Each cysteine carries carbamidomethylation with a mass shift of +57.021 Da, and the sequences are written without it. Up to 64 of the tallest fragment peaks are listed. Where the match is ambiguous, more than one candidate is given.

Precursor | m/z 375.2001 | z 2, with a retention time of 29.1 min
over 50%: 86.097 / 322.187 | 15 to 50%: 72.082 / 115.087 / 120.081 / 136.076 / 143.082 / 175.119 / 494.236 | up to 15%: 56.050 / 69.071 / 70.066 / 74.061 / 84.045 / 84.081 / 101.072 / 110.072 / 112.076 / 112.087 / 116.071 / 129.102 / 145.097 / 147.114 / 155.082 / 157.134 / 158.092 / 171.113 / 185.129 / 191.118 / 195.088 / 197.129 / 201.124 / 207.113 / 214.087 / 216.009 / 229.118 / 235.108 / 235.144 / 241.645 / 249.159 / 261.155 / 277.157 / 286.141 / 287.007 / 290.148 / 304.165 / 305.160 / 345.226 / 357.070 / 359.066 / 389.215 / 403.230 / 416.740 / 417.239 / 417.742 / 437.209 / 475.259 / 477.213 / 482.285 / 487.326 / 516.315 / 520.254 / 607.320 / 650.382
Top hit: AAIGDFR, probability 99%
Chemical formula: C33H52N10O10; Precursor error: -1.5 ppm; Backbone bonds with an ion: 4 of 6; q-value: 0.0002; Species: Frankia alni; Precursor neutral mass: 748.386 Da
Peak labels:
175.119: y1
322.187: y2
494.236: y4
607.320: y5
304.165: y5++
143.082: b2
158.092: y1-NH3
305.160: y2-NH3
477.213: y4-NH3
115.087: a2
157.134: int. AI-CO
171.113: int. IG
185.129: int. AI
286.141: int. IGD
86.097: L/I immonium
112.087: R-NH3 immonium
120.081: F immonium

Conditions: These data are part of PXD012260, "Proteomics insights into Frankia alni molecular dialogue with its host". The sample comes from Frankia alni ACN14a. Sample details: strain: ACN14a. Enzymatic digestion was performed using trypsin. The measurements were made on Q Exactive.